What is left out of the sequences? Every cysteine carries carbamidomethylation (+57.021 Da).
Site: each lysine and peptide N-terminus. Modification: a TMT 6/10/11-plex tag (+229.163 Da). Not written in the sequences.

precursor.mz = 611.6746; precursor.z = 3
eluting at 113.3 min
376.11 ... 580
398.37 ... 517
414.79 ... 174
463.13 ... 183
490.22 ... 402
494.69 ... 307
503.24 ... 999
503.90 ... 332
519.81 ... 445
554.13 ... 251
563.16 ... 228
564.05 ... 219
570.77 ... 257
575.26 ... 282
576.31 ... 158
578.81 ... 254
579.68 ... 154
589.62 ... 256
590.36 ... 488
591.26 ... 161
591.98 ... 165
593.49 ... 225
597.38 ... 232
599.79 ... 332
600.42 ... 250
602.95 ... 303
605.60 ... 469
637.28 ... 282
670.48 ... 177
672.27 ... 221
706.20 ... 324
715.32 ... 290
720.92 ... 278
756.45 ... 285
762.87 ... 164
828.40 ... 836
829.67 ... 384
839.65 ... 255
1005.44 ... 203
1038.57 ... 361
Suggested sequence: QNGWLPISAM(ox)NK (very high, 99%)
Molecular formula: C76[13C]8H135N19[15N]2O22S | Monoisotopic mass: 1832.0020 Da | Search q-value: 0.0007 | Measured neutral mass: 1832.002 Da | Residues whose order the peaks leave open: Q1-W4
Ion assignments:
376.11 ... 580 y1
398.37 ... 517 y5(2+)
414.79 ... 174 b5(2+)
463.13 ... 183 b6(2+)
490.22 ... 402 y2
494.69 ... 307 ?
503.24 ... 999 y7(2+)
503.90 ... 332 ?
519.81 ... 445 b7(2+)
554.13 ... 251 ?
563.16 ... 228 b8(2+)
564.05 ... 219 ?
570.77 ... 257 ?
575.26 ... 282 ?
576.31 ... 158 ?
578.81 ... 254 ?
579.68 ... 154 ?
589.62 ... 256 ?
590.36 ... 488 ?
591.26 ... 161 ?
591.98 ... 165 ?
593.49 ... 225 ?
597.38 ... 232 ?
599.79 ... 332 ?
600.42 ... 250 ?
602.95 ... 303 ?
605.60 ... 469 precursor-H2O(3+)
637.28 ... 282 y3
670.48 ... 177 ?
672.27 ... 221 b10(2+) or y10-H2O(2+)
706.20 ... 324 ?
715.32 ... 290 b4
720.92 ... 278 ?
756.45 ... 285 ?
762.87 ... 164 ?
828.40 ... 836 b5
829.67 ... 384 ?
839.65 ... 255 ?
1005.44 ... 203 y7
1038.57 ... 361 b7

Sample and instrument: Species listed for the study: Homo sapiens and Mus musculus. Proteins were cut into peptides with trypsin. Peptide fragmentation: CID. Low-resolution MS/MS; allow 0.5 m/z on fragment masses.